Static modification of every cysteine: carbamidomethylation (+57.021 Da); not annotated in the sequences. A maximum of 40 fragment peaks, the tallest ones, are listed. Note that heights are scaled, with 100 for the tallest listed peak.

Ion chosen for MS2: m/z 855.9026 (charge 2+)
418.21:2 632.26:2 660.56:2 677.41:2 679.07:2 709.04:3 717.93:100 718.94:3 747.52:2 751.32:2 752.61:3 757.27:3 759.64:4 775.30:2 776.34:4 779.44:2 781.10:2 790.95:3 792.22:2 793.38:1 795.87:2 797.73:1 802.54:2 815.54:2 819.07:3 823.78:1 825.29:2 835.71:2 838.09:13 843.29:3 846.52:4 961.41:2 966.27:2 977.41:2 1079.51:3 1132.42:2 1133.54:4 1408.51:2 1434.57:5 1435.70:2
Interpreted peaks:
y3	418.21
y5	632.26
y6	779.44
y13	1434.57
y13^2	717.93
b10	1079.51
b13	1408.51
y13 13C	1435.70
Candidates:
1. YIPGGEESVFDVDQR (confidence 0.90)
Modifications: none
Molecular formula: C75H111N19O27
Precursor mass error: +0.6 ppm
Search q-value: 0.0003
Measured neutral mass: 1709.791 Da
Order not shown by the fragments: Y1-I2, P3-V9, D11-V12, Q14-R15

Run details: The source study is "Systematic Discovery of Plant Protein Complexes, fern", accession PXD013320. The sample was taken from Ceratopteris richardii. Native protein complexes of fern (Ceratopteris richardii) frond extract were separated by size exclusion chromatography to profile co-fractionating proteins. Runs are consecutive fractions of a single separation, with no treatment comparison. Sample conditions: run type: fraction series; material: frond extract; extract: native extract, size exclusion chromatography. Digest: trypsin. Mass spectrometer: Orbitrap Fusion. Low-resolution MS/MS; allow 0.5 m/z on fragment masses.